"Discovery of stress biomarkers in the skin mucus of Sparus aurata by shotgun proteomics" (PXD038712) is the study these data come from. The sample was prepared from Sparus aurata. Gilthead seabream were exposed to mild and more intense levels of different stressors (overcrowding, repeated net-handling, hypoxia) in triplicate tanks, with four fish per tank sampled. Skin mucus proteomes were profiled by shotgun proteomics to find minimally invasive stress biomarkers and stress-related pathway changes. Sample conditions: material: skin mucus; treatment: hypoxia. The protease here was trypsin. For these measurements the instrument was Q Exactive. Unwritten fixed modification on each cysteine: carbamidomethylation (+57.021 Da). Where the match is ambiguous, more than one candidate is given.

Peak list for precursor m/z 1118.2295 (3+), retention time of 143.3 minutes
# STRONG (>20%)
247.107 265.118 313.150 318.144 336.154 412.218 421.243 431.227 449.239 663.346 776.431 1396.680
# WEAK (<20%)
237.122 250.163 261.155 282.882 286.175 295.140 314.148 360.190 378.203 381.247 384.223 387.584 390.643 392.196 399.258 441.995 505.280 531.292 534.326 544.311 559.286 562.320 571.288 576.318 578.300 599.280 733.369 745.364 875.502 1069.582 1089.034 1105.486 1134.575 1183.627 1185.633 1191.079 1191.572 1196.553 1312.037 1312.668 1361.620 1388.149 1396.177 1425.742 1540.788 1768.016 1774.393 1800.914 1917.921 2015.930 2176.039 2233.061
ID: YTAIIPTNVFGPYDNFNIENGHVLSALMNK
P(correct): 99%
Calculated monoisotopic mass: 3351.6598 Da
Intensity explained: 74%
Precursor neutral mass: 3351.667 Da
Labelled peaks:
ion	m/z
b3-H2O	318.144
b4	449.239
b3	336.154
a4	421.243
b4-H2O	431.227
b2-H2O	247.107
int. PTN	313.150
int. PTNV	412.218
y25^2+i	1396.680
y7	776.431
y6	663.346
b2	265.118
y12	1312.668
y5-NH3	559.286
a2	237.122
int. TAI	286.175
y25^2	1396.177
y20	2233.061
y19	2176.039
y3	392.196
y10	1069.582
y13	1425.742
a5	534.326
y16	1800.914
int. TAII	399.258
y2	261.155
y8	875.502
int. PTN-H2O	295.140
y5	576.318
b5-H2O	544.311
y4	505.280
b5	562.320
y11	1183.627